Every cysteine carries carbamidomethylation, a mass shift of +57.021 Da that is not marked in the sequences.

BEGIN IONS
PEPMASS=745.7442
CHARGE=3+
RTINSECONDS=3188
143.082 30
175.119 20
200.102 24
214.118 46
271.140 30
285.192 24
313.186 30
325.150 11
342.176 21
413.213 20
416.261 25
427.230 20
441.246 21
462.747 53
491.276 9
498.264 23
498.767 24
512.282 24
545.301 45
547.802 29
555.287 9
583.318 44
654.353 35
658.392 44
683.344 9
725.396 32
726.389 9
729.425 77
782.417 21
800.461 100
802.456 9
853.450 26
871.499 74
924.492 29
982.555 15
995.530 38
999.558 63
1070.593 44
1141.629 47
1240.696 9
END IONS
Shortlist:
1) AAAVQAAAAQAAVAAQAAALEQLR (high, 99%)
Calculated monoisotopic mass: 2234.2131 Da
Share of listed intensity explained: 80%
Protein match: AT-rich interactive domain-containing protein 3A (ARID3A, Q99856)
Position in protein: 427-450
Taxon: Homo sapiens
Precursor neutral mass: 2234.211 Da
Peak labels: 800.461 [y7]; 729.425 [y6]; 871.499 [y8]; 999.558 [y9]; 1141.629 [y11]; 214.118 [b3]; 545.301 [y4]; 583.318 [b7]; 658.392 [y5]; 1070.593 [y10]; 995.530 [b12]; 654.353 [b8]; 725.396 [b9]; 271.140 [int QAA]; 313.186 [b4]; 143.082 [b2]; 924.492 [b11]; 853.450 [b10]; 416.261 [y3]; 512.282 [b6]; 200.102 [int QA]; 285.192 [a4]; 441.246 [b5]; 342.176 [int QAAA]; 175.119 [y1]; 491.276 [y9-18^2+]; 1240.696 [y12]

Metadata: Material from Homo sapiens was analysed. Note that fragmentation was by HCD.